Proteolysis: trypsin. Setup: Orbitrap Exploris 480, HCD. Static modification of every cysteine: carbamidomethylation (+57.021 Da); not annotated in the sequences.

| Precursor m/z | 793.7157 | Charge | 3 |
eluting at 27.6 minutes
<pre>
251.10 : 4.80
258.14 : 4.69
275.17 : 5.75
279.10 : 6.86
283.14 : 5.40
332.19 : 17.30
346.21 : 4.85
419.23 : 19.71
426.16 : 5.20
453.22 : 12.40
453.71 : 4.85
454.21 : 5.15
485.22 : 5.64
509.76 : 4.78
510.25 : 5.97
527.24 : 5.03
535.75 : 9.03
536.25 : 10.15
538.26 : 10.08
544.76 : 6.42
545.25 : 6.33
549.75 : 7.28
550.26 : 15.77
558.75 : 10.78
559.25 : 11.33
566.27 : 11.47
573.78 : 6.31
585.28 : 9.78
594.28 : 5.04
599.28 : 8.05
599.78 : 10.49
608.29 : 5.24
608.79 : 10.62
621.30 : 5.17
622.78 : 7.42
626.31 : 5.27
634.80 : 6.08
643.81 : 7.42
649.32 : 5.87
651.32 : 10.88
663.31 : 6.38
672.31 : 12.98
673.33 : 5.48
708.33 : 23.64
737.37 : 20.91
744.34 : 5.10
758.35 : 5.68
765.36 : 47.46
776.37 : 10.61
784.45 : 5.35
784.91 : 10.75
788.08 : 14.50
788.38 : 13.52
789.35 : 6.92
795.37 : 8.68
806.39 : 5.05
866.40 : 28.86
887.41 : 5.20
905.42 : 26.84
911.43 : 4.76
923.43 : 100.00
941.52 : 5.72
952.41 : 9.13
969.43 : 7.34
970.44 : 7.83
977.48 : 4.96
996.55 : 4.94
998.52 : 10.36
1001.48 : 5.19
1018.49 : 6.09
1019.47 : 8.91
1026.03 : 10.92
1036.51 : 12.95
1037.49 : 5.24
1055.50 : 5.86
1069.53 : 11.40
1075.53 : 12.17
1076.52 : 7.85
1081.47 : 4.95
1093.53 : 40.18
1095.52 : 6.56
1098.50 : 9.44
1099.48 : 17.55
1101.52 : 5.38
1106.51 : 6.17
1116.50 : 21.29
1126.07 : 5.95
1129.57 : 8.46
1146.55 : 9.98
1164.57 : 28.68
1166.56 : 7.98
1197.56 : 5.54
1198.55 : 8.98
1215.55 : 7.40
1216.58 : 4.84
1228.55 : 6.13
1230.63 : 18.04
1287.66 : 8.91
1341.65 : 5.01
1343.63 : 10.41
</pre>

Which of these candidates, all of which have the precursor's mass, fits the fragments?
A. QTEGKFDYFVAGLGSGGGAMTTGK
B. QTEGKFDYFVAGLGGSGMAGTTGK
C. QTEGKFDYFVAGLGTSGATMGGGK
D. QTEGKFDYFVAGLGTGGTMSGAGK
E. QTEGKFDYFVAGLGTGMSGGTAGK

The peptide is QTEGKFDYFVAGLGTGGTMSGAGK (D). Matched b and y ions: 15 for A, 15 for B, 18 for C, 20 for D and 18 for E.

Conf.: confident
Fragment assignments: y3 = 275.17, y4 = 332.19, y5 = 419.23, y6 = 550.26, y7 = 651.32, y8 = 708.33, y9 = 765.36, y10 = 866.40, y11 = 923.43, y12 = 1036.51, y13 = 1093.53, y14 = 1164.57, b8 = 969.43, b8(2+) = 485.22, b9 = 1116.50, b9(2+) = 558.75, b10(2+) = 608.29, b11(2+) = 643.81, b12 = 1343.63, b12(2+) = 672.31, y3-NH3 = 258.14, y11-H2O = 905.42, y11-H2O(2+) = 453.22, y12-H2O = 1018.49, y12-NH3 = 1019.47, y12-H2O(2+) = 509.76, y13-H2O(2+) = 538.26, y14-H2O = 1146.55, y14-H2O(2+) = 573.78, b6-H2O = 673.33, b7-NH3 = 789.35, b8-NH3 = 952.41, b9-H2O = 1098.50, b9-NH3 = 1099.48, b9-H2O(2+) = 549.75, b10-H2O = 1197.56, b10-NH3 = 1198.55, b10-H2O(2+) = 599.28, b10-NH3(2+) = 599.78, b11-H2O(2+) = 634.80, b12-H2O(2+) = 663.31, int DY-CO = 251.10, int DY = 279.10, int FDY = 426.16, y12-H2O(2+) M+1 = 510.25, b9(2+) M+1 = 559.25, b8 M+1 = 970.44